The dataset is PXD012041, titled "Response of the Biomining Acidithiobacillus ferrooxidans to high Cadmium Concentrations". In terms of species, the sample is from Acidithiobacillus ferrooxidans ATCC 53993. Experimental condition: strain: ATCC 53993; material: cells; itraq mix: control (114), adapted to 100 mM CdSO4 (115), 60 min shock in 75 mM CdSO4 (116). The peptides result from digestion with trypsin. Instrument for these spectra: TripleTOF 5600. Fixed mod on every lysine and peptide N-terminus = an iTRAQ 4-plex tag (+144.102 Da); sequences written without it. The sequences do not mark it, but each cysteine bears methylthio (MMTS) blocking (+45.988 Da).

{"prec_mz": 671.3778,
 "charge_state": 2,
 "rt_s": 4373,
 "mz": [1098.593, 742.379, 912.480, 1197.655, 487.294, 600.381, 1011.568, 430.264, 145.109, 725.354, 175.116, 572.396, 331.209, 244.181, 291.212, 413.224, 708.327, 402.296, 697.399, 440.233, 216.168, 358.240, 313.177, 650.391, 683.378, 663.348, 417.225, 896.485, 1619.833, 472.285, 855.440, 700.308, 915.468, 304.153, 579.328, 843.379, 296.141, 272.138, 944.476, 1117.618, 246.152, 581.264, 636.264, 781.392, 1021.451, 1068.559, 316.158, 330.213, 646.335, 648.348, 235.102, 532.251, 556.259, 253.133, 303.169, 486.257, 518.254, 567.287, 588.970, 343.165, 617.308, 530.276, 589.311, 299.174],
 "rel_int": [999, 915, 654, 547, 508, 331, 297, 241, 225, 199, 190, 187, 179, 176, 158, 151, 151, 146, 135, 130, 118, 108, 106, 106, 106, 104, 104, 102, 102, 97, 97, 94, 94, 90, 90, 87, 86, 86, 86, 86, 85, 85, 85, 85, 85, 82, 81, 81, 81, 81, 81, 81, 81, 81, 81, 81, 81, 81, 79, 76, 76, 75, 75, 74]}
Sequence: VSVGLPVENQR - secure, 99%
Mods: only the fixed ones
Formula: C55[13C]3H100N17[15N]O18
Precursor error: -9.2 ppm
Bond coverage: 7 of 10
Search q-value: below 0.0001
Source protein: Histidinol-phosphate aminotransferase (hisC, A0A2W1KJI0)
Location: 346-356
Order not fixed by the main ion series: P6-E8, N9-Q10
Peak annotations:
m/z 175.12: y1
m/z 417.23: y3
m/z 742.38: y6
m/z 912.48: y8
m/z 1011.57: y9
m/z 1098.59: y10
m/z 244.18: b1
m/z 331.21: b2
m/z 487.29: b4
m/z 600.38: b5
m/z 725.35: y6-NH3
m/z 145.11: intact tag